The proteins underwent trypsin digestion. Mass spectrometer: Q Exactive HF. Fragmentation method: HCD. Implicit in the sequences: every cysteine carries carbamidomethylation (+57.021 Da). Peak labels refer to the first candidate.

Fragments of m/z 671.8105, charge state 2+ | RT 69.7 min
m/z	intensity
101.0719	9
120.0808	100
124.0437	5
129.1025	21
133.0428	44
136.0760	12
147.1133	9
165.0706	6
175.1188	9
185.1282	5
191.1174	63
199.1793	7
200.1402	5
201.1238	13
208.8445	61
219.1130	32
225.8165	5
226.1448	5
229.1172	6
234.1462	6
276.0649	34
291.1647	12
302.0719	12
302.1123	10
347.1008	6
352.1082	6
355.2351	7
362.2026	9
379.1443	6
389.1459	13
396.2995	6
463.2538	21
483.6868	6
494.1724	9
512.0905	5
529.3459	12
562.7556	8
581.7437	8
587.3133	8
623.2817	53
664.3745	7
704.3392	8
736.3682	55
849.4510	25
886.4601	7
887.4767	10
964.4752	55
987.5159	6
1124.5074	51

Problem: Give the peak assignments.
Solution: {"147.1133": "y(1) +K", "234.1462": "y(2) +S", "291.1647": "y(3) +G", "362.2026": "y(4) +A", "463.2538": "y(5) +T", "623.2817": "y(6) +C", "736.3682": "y(7) +L", "849.4510": "y(8) +L", "964.4752": "y(9) +D", "1124.5074": "y(10) +C", "562.7556": "y(10) 2+", "219.1130": "b(2) +FA", "379.1443": "b(3) +C", "494.1724": "b(4) +D", "129.1025": "y(1)-H2O", "191.1174": "a(2)", "201.1238": "int(DL-CO)", "229.1172": "int(DL)", "276.0649": "int(CD)", "347.1008": "int(ACD)", "120.0808": "imm(F)", "133.0428": "imm(C(cam))"}

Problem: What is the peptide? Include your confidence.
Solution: FACDLLCTAGSK
Confidence: 0.99
Could also be: nothing close

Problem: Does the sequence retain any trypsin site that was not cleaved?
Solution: Missed cleavages: none.

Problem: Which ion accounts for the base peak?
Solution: The ion imm(F) accounts for m/z 120.0808: the immonium ion of phenylalanine.